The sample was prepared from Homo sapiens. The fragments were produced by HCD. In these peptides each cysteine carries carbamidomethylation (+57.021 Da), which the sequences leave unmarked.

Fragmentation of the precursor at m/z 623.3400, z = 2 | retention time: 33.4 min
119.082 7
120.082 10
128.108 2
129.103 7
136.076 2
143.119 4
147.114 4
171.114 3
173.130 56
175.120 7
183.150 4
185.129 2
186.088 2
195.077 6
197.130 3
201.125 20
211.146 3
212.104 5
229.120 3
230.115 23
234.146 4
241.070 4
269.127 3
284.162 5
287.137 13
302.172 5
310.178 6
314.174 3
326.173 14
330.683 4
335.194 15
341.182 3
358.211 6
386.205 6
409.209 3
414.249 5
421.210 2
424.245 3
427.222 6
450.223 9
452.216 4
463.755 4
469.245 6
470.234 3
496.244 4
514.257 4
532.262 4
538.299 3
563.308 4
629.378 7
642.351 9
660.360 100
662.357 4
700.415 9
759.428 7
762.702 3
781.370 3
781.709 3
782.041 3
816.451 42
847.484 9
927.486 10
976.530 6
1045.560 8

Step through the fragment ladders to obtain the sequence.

The precursor appears at m/z 623.3400 with charge 2+; its neutral mass is 1244.665 Da.

y series from the C-terminal end, starting value H2O + H+ (19.018):
y1 147.114: +128.096 = K
y2 234.146: +87.032 = S
y3 335.194: +101.048 = T
y4 450.223: +115.029 = D
y5 563.308: +113.085 = L/I
y6 660.360: +97.052 = P
y7 759.428: +99.068 = V
y8 816.451: +57.023 = G
y10 1045.560: +229.109 = perhaps Q + T (order unknown)
From the last y ion to the intact peptide (MH+): 200.11 = perhaps L/I + S, or T + V (order unknown)

For the b series, read from the N-terminus and start from a proton (1.007):
b2 201.125: +200.118 = perhaps L/I + S, or T + V (order unknown)
b3 302.172: +101.047 = T

From b 302.172, y 816.451 and the neutral mass: 128.06 = Q

These singly charged ions give only part of the sequence: [gap 200.118]TQGVPLDTSK. Any L could be I.

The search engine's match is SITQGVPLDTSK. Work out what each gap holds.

SI accounts for the 200.118 gap (calc. 200.116).
Total: 1244.661 Da calculated, 1244.665 Da from the precursor.

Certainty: firm
Fragment ions:
mz,ion
129.10,y1-H2O
147.11,y1
173.13,a2
183.15,int(PL-CO)
186.09,int(QG)
197.13,int(VP)
201.13,b2
211.15,int(PL)
212.10,int(TQ-H2O)
229.12,int(LD)
230.12,int(TQ)
234.15,y2
269.13,int(TQG-H2O)
284.16,b3-H2O
287.14,int(TQG)
302.17,b3
326.17,int(PLD)
330.68,y6 2+
335.19,y3
386.21,int(TQGV)
427.22,int(PLDT)
450.22,y4
463.76,y9-H2O 2+
469.25,b5-H2O
514.26,int(PLDTS)
563.31,y5
642.35,y6-H2O
660.36,y6
759.43,y7
816.45,y8
927.49,y9-NH3
1045.56,y10